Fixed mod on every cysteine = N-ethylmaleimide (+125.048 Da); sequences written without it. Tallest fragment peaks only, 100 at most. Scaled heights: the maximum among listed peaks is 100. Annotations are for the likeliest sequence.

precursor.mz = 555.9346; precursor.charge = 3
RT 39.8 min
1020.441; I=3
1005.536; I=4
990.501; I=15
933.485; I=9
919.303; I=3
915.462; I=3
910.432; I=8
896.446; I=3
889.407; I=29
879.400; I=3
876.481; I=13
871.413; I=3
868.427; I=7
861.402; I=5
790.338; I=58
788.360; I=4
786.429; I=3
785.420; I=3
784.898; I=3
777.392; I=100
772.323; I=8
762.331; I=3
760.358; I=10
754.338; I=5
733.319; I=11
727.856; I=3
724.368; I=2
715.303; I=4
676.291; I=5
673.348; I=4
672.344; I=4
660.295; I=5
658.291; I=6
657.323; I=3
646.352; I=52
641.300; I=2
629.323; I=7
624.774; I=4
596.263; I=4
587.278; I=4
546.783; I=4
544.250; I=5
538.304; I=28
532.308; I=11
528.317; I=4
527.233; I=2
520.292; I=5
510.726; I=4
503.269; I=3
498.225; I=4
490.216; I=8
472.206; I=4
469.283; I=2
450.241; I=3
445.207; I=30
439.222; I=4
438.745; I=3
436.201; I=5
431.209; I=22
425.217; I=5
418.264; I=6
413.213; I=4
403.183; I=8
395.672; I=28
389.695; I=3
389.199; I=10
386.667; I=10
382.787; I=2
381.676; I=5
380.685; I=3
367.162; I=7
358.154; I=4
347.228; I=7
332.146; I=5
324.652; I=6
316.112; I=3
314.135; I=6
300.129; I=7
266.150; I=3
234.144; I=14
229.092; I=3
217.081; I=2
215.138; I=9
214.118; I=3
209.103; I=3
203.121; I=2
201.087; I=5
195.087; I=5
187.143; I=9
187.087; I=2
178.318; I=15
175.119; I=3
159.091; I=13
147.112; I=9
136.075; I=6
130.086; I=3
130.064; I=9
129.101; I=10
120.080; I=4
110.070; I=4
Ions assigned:
y1 +K: 147.112
y2 +S: 234.144
y3 +L: 347.228
y4 +A: 418.264
y5 +N: 532.308
y6 +N: 646.352
y7 +M: 777.392
y7^2: 389.199
y9 +GV: 933.485
y10 +G: 990.501
b2 +GH: 195.087
b3 +H: 332.146
b4 +A: 403.183
b5 +S: 490.216
b6 +W: 676.291
b7 +G: 733.319
b7^2: 367.162
b8 +G: 790.338
b8^2: 395.672
b9 +V: 889.407
b9^2: 445.207
b10 +M: 1020.441
b10^2: 510.726
b12^2 +NN: 624.774
b13^2 +A: 660.295
y1-H2O: 129.101
y1-NH3: 130.086
y6-NH3: 629.323
y7-NH3^2: 380.685
y9-H2O: 915.462
y14-NH3^2: 727.856
b3-H2O: 314.135
b5-H2O: 472.206
b6-H2O: 658.291
b7-H2O: 715.303
b7-H2O^2: 358.154
b8-H2O: 772.323
b8-H2O^2: 386.667
b9-H2O^2: 436.201
int HA: 209.103
int GGV: 214.118
int NN: 229.092
int NNA: 300.129
int NNAL: 413.213
imm(H): 110.070
imm(W): 159.091
Candidates:
1) GHHASWGGVMNNALSK [99%]
PTMs: none
Monoisotopic mass: 1664.7842 Da
Mass error: -1.3 ppm
Bonds covered: 14 of 15
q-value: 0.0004
Protein: Uncharacterized protein (AAT19DRAFT_12727, A0A2T0ACH6)
Position in protein: 153-168
Species: Rhodotorula toruloides
Residues whose order the peaks leave open: G1-H2

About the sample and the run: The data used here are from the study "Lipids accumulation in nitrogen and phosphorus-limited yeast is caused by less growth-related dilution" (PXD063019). Organisms in this study: Yarrowia lipolytica and Rhodotorula toruloides. Conditions of this sample: strain: IFO0880; material: cells; method: label-free data-dependent acquisition, Orbitrap Fusion Lumos. Digestion was done with trypsin. Fragmentation was carried out by HCD.